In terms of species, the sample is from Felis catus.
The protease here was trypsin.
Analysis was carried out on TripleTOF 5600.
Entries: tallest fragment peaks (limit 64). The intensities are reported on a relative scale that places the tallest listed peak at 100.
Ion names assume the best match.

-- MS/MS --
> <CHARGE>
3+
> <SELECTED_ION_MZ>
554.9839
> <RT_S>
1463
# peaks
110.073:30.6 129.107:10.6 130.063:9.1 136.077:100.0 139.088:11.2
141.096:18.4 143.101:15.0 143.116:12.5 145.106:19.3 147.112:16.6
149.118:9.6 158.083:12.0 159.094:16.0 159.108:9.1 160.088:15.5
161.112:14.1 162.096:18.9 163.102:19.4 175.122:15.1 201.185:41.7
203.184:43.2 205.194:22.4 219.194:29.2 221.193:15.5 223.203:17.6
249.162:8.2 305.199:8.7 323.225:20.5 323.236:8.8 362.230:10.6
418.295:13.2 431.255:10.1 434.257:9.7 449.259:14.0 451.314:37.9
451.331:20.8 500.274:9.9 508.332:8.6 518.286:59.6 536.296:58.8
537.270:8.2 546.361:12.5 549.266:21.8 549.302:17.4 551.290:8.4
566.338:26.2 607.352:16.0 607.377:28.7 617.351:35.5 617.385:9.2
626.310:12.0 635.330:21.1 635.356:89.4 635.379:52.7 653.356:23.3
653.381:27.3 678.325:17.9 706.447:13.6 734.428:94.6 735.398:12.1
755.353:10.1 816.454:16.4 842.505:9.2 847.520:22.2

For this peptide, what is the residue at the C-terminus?
K = lysine.

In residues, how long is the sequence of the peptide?
Residue count: 10.

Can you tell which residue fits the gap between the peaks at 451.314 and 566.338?
The difference is 115.024, which corresponds to aspartate (D), residue mass 115.027.

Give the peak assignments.
mz,ion
136.077,Y immonium
362.230,b1
431.255,b2-H2O
449.259,b2
451.314,y1
518.286,b3-H2O
536.296,b3
549.302,prec-NH3(3+)
566.338,y2
617.351,b4-H2O
635.356,b4
653.381,y3
734.428,b5
816.454,y4
847.520,b6

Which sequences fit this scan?
1) [+304.2054]-GSSVVLYSDK[+304.2054] - 0.99

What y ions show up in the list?
y1, y2, y3 and y4.